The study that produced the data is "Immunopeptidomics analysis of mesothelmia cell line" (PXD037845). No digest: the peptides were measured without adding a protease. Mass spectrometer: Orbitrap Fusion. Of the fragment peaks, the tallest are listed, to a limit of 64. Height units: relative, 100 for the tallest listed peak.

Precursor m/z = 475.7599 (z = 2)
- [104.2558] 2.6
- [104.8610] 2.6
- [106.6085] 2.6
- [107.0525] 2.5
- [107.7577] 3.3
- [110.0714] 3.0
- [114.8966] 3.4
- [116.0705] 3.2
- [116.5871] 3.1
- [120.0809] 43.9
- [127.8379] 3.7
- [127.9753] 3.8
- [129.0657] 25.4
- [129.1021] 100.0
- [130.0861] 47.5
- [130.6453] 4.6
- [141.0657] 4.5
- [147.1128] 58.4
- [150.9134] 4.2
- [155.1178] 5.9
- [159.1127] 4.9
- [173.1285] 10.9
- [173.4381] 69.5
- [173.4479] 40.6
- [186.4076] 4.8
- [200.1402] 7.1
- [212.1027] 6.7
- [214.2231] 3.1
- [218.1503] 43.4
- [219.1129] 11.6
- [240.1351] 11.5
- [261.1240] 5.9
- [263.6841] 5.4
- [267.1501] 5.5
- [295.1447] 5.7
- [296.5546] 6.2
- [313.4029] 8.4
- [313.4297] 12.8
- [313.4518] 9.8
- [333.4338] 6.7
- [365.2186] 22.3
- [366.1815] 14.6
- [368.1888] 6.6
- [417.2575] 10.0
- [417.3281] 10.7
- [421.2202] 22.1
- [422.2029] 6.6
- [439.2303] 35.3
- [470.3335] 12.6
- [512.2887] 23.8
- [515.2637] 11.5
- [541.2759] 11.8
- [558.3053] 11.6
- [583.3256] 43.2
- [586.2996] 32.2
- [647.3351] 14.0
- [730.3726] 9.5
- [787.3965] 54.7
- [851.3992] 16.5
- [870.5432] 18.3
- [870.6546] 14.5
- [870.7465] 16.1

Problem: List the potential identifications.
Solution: [Gln->pyro-Glu]-QQKAFFAK - 99%

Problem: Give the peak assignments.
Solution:
120.0809 → F immonium
129.1021 → y1-H2O
130.0861 → y1-NH3
147.1128 → y1
200.1402 → y2-H2O
212.1027 → a2
218.1503 → y2
365.2186 → y3
366.1815 → internal AFF
421.2202 → b4-H2O
422.2029 → b4-NH3
439.2303 → b4
512.2887 → y4
558.3053 → a5
583.3256 → y5
586.2996 → b5

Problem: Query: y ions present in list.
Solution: y1, y2, y3, y4 and y5.